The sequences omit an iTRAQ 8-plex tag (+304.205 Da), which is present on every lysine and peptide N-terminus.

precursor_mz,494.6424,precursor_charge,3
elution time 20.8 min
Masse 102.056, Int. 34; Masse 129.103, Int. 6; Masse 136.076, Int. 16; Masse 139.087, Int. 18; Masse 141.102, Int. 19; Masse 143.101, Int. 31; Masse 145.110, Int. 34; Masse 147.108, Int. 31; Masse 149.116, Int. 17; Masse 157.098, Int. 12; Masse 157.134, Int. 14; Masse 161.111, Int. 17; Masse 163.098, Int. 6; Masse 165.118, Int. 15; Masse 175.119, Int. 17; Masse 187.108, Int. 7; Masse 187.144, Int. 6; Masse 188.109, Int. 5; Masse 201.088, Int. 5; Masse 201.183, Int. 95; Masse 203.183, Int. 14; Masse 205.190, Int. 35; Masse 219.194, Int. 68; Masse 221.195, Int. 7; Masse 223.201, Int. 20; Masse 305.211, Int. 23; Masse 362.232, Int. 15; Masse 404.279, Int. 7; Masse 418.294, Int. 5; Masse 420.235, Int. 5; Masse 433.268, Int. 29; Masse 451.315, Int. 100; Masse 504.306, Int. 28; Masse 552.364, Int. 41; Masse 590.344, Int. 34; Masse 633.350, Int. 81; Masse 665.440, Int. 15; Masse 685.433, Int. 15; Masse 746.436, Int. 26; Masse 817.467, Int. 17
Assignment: GAAELALTK, probability 99%
Elemental formula: C52[13C]14H116N16[15N]2O19; Mass error: -1.4 ppm; Bonds covered: 8 of 8; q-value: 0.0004; Protein match: Fetuin B (A0A3Q1EAE6); Position in protein: 38-46; Precursor neutral mass: 1480.905 Da; Stretches of unproven order: none
Assigned peaks: imm(E) (102.056); cleaved tag (305.211); b1 (362.232); b2 (433.268); y1 (451.315); b3 (504.306); y2 (552.364); b4 (633.350); y3 (665.440); b5 (746.436); b6 (817.467)

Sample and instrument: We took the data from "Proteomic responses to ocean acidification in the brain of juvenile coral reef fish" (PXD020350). Species sampled: Acanthochromis polyacanthus. Whole brain proteins from AllPrep flow-through, acetone precipitated, urea lysis, trypsin digestion, Sep-Pak desalting, iTRAQ 8-plex labelling of pooled samples, SCX fractionation into 15 fractions, nanoLC-MS/MS on Q Exactive HF, positive mode, top-10 HCD, three technical replicates. Sample details: material: whole brain; time: juvenile, 5 weeks old; extract: protein, tryptic peptides, SCX fractionated; mixed channels: control and elevated CO2 (short-term, long-term, inter-generational) for sensitive and tolerant parental phenotypes. The peptides result from digestion with trypsin. The peptides were measured on Q Exactive HF.